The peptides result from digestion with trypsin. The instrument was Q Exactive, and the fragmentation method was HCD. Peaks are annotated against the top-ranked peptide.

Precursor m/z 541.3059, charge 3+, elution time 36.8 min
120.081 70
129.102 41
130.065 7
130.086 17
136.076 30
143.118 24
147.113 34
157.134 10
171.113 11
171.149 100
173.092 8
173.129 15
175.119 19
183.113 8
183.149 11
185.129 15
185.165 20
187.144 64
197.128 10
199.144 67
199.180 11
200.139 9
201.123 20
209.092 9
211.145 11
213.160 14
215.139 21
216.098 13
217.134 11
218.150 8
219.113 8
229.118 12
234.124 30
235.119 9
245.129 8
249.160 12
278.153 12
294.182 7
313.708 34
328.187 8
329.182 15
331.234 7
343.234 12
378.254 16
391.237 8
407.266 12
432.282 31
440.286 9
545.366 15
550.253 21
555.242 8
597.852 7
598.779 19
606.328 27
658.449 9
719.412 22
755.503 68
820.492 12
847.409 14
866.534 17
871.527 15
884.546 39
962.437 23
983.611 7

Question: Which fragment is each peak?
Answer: 147.113 (y1 +K), 278.153 (y2 +M), 391.237 (y3 +L), 606.328 (y5 +SQ), 719.412 (y6 +L), 343.234 (b3 +KLT), 440.286 (b4 +P), 294.182 (b5(2+) +F), 129.102 (y1-H2O), 130.086 (y1-NH3), 329.182 (b6-NH3(2+)), 120.081 (Imm-F)

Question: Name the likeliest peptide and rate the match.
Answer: KLTPFSTQLSQLMK, confident, 99%

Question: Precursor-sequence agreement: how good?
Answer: Against the calculated m/z of 541.3042, the error is +3.1 ppm.

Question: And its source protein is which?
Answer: Flagellar protein (fliO, B6EJC9), residues 111 to 124.

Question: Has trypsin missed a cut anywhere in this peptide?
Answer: Missed cleavages: 1; C-terminal to K1.